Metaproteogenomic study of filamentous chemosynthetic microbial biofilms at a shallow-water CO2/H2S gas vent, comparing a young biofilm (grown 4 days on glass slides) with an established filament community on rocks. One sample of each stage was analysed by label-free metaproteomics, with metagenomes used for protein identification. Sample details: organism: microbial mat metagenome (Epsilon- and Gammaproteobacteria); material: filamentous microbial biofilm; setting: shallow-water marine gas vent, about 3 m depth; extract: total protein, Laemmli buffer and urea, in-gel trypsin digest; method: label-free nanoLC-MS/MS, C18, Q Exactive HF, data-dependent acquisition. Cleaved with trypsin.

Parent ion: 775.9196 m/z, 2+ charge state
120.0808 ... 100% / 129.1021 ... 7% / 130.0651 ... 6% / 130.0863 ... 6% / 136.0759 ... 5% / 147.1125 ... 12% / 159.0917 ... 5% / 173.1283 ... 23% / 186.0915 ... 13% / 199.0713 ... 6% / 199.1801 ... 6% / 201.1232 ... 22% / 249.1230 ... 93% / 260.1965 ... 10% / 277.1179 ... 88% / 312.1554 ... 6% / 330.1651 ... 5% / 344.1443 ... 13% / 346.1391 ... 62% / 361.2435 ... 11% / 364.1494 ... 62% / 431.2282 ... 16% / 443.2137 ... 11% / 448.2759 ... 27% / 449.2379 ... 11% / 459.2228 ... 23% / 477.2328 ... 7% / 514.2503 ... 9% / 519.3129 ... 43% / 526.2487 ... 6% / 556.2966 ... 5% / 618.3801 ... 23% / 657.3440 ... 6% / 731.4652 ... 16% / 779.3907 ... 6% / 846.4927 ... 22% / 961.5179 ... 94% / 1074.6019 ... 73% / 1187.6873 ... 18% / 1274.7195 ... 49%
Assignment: FESLIDDLVASTIK, probability 0.99
Mods: none
Precursor mass error: +0.5 ppm
Explained intensity: 91%
Bonds covered: 12 of 13
Order taken from the database: F1-E2
Annotation:
- imm(F), 120.0808
- y1-H2O, 129.1021
- y1-NH3, 130.0863
- y1, 147.1125
- internal SL-CO, 173.1283
- internal SL, 201.1232
- a2, 249.1230
- y2, 260.1965
- b2, 277.1179
- internal ESL-H2O, 312.1554
- internal ESL, 330.1651
- internal IDD, 344.1443
- b3-H2O, 346.1391
- y3, 361.2435
- b3, 364.1494
- internal DDLV, 443.2137
- y4, 448.2759
- a4, 449.2379
- b4-H2O, 459.2228
- b4, 477.2328
- y5, 519.3129
- y6, 618.3801
- y7, 731.4652
- y8, 846.4927
- y9, 961.5179
- y10, 1074.6019
- y11, 1187.6873
- y12, 1274.7195